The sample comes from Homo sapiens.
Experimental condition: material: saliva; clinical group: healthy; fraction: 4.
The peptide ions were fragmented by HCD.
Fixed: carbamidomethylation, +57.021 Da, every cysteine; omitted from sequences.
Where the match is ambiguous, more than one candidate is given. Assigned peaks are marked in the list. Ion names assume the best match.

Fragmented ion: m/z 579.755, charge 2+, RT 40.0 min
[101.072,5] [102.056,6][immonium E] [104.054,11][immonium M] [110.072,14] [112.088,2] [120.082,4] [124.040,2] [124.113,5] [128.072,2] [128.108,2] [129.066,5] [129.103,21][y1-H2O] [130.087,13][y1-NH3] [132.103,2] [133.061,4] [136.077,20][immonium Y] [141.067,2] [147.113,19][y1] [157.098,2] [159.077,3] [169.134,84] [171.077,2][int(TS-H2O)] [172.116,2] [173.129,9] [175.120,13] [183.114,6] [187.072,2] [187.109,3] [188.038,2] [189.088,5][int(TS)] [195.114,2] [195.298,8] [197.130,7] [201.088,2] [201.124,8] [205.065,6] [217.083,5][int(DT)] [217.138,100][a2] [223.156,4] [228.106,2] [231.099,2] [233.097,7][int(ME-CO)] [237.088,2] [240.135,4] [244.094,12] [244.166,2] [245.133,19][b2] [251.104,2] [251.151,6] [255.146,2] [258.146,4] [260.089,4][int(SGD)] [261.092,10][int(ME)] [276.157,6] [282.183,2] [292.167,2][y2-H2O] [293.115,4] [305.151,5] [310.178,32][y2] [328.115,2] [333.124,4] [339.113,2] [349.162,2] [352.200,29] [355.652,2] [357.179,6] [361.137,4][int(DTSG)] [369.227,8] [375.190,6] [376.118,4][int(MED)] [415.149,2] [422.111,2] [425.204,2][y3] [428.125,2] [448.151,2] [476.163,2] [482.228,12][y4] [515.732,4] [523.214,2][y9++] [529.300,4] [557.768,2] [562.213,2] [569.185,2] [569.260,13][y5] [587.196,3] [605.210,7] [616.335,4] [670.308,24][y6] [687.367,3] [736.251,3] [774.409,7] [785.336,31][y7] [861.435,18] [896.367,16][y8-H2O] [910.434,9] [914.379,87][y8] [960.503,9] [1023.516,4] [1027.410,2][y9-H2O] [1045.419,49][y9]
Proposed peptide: IMEDTSGDYK 0.99
Modifications: none
Matched intensity: 56%
Measured neutral mass: 1157.495 Da